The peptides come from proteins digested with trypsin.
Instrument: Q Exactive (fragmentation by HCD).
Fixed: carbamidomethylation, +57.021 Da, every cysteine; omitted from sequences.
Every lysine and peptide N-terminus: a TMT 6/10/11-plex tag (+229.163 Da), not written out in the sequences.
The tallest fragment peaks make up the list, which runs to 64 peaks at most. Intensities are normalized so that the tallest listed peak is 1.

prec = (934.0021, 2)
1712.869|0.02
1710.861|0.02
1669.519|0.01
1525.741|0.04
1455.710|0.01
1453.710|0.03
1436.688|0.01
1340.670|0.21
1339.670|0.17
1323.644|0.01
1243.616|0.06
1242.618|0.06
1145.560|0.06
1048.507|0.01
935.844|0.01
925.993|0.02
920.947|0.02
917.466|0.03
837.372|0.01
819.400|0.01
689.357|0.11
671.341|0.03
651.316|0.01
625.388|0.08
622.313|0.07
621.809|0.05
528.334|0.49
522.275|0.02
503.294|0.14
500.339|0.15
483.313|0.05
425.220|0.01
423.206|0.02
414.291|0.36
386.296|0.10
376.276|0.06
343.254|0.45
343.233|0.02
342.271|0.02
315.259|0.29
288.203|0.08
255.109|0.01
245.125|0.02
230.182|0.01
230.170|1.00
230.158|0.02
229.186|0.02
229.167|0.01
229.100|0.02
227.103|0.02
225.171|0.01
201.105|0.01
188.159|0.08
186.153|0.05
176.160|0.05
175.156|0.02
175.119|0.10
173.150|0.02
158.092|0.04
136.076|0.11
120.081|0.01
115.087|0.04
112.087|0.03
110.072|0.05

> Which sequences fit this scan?
LANPPPMVEGEGLASR
Posterior probability: 99%
Competing matches: none

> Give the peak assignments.
112.087 → imm. R-17
158.092 → y1-17
175.119 → y1
201.105 → PM-28 internal
229.100 → PM internal
230.170 → whole tag
245.125 → y2-17
315.259 → a1
343.254 → b1
386.296 → a2
414.291 → b2
423.206 → PPPM internal
425.220 → PPMV internal
500.339 → a3
503.294 → y5
522.275 → PPPMV internal
528.334 → b3
621.809 → y12(2+)
622.313 → y12(2+) 13C
625.388 → b4
651.316 → PPPMVE internal
671.341 → y7-18
689.357 → y7
917.466 → y9
1048.507 → y10
1145.560 → y11
1242.618 → y12
1243.616 → y12 13C
1339.670 → y13
1340.670 → y13 13C
1436.688 → y14-17
1453.710 → y14

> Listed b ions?
b1, b2, b3 and b4.

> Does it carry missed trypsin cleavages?
None present.

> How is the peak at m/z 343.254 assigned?
That peak, m/z 343.254, is b1: the first residue (L), charge 1+.

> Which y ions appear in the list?
y1, y5, y7, y9, y10, y11, y12, y13 and y14.